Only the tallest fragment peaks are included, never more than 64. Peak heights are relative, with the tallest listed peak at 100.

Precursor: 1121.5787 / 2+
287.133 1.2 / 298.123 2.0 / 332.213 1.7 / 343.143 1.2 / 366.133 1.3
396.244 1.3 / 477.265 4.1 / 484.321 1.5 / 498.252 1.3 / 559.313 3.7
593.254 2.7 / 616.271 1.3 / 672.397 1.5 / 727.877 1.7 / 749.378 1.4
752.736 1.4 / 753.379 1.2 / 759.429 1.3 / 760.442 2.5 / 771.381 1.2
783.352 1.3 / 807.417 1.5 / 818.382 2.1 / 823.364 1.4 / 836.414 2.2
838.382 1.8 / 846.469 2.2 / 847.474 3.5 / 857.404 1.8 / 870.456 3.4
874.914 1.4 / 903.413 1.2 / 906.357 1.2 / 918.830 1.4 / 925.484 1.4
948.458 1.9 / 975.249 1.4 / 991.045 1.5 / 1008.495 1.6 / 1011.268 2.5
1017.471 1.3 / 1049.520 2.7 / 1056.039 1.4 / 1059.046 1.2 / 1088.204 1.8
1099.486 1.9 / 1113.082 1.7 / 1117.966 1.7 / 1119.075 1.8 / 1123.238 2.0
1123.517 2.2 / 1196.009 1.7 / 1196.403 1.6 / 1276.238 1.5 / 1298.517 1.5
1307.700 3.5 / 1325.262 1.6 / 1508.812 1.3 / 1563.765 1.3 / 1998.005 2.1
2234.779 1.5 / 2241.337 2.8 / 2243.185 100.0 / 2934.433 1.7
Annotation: b4 (477.265) | y5 (559.313) | y12 (1307.700) | y8 (846.469) | b7 (836.414) | b7-H2O (818.382) | prec-NH3++ (1113.082) | y6 (672.397) | y16-NH3++ (874.914) | y7 (759.429)
Leading candidate: TYIVEETVGQYLSSINLQGK (90%)
PTMs: none
Chemical formula: C100H160N24O34
Monoisotopic mass: 2241.1529 Da
Mass error: -4.5 ppm
Matched intensity: 11%
From protein: Protein odr-4 homolog (Odr4, Q4PJX1)
Position in protein: 4-23
Order not fixed by the main ion series: T1-V4, E5-T7, G9-L12, N16-K20

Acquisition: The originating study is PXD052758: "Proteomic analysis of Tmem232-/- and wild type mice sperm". Species sampled: Mus musculus. Cleaved with trypsin. Instrument = timsTOF Pro. The software merged each recognised isotope cluster into one peak at charge 1.